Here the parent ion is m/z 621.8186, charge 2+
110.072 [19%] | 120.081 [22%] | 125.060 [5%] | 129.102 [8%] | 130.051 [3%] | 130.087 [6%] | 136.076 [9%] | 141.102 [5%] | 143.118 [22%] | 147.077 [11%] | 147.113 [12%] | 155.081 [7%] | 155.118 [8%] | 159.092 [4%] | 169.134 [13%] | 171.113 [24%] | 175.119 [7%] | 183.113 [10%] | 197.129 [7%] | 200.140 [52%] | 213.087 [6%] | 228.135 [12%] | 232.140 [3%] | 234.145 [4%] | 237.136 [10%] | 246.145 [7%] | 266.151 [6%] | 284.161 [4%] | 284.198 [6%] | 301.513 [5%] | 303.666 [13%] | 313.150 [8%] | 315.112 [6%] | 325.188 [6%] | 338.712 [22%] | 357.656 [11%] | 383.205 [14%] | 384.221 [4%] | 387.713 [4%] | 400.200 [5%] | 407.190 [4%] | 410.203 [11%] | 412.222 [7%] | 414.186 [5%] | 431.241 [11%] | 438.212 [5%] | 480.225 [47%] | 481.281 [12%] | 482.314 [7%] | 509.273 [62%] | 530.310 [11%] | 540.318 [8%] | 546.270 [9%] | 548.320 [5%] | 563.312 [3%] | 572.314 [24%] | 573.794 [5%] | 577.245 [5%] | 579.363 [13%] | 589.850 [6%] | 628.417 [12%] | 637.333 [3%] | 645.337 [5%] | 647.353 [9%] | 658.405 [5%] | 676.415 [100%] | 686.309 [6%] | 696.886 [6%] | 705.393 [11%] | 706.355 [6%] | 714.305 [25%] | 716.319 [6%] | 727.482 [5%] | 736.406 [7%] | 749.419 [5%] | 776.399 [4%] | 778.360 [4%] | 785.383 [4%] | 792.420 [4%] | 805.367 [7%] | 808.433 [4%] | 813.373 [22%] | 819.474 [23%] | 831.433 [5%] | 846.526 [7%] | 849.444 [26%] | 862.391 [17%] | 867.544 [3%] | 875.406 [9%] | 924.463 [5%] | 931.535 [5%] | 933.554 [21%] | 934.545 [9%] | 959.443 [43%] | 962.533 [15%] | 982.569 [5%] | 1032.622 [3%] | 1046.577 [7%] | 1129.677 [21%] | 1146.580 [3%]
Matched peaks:
m/z 147.077: y1+ +Q
m/z 246.145: y2+ +V
m/z 383.205: y3+ +H
m/z 546.270: y4+ +Y
m/z 645.337: y5+ +V
m/z 805.367: y6+ +C[Carbamidomethyl]
m/z 862.391: y7+ +G
m/z 959.443: y8+ +P
m/z 480.225: y8++
m/z 171.113: b2+ +GL
m/z 284.198: b3+ +L
m/z 130.051: y1-NH3+
m/z 228.135: y2-H2O+
m/z 143.118: a2+
m/z 315.112: int PGC[Carbamidomethyl]
m/z 400.200: int VYH
m/z 577.245: int PGC[Carbamidomethyl]VY
m/z 714.305: int PGC[Carbamidomethyl]VYH
m/z 110.072: imm(H)
m/z 136.076: imm(Y)
Call: GLLPGC[Carbamidomethyl]VYHVQ
P(correct): 0.99
Modifications: carbamidomethylation on C6
Calculated monoisotopic mass: 1241.6227 Da
Error: -0.0 ppm
Bond coverage: 9 of 10
Neutral mass: 1241.623 Da
Peptide ends: one end was not made by the enzyme

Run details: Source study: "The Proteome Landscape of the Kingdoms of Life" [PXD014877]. Conditions of this sample: organism: Gallus gallus; fraction: high-pH fraction 7. Digestion enzyme: trypsin. For these measurements the instrument was Q Exactive and fragmentation was done by HCD.